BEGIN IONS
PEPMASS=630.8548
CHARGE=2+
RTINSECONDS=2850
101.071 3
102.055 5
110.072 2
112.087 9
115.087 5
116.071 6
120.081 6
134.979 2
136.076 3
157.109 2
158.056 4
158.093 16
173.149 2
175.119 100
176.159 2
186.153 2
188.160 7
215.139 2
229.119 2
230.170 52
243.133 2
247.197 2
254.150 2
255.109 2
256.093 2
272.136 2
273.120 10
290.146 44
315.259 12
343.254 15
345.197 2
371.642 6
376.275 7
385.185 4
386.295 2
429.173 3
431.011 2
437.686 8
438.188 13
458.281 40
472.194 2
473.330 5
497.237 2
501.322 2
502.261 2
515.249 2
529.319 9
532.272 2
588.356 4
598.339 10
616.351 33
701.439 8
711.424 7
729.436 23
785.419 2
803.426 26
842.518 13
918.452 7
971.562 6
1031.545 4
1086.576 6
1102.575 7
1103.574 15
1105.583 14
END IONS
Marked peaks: y1 = 175.119; y2 = 290.146; y4 = 532.272; y7 = 803.426; y8 = 918.452; b1 = 343.254; b2 = 458.281; b3 = 529.319; b4 = 616.351; b5 = 729.436; b6 = 842.518; b7 = 971.562; y1-H2O = 157.109; y1-NH3 = 158.093; y2-H2O = 272.136; y2-NH3 = 273.120; y4-NH3 = 515.249; y7-H2O = 785.419; b4-H2O = 598.339; b5-H2O = 711.424; a1 = 315.259; a3 = 501.322; a4 = 588.356; a5 = 701.439; internal LE-CO = 215.139; internal LE = 243.133; immonium E = 102.055; immonium R-NH3 = 112.087; tag ion = 230.170
Proposed peptide: (+229.16)-LDASILEDR - 99%
Chemical formula: C51[13C]4H94N13[15N]O19
Mass error: +2.1 ppm
Intensity explained: 75%
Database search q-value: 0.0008
Protein: Zinc finger protein ubi-d4 (Dpf2, Q61103)
Position in protein: 197-205
Measured neutral mass: 1259.695 Da
Order not shown by the fragments: none

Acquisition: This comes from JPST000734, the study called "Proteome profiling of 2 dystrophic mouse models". The origin of the sample is Mus musculus. Recorded for this sample: strain: C57BL/6 background; material: tibialis anterior muscle; health: mixed: healthy and Duchenne muscular dystrophy models; time: 80 weeks of age; multiplexed genotypes: wild type, mdx, mdx52 (3 mice each); fraction: IEF fraction 13. Protease for the digest: trypsin. Data were collected with HCD fragmentation on Q Exactive.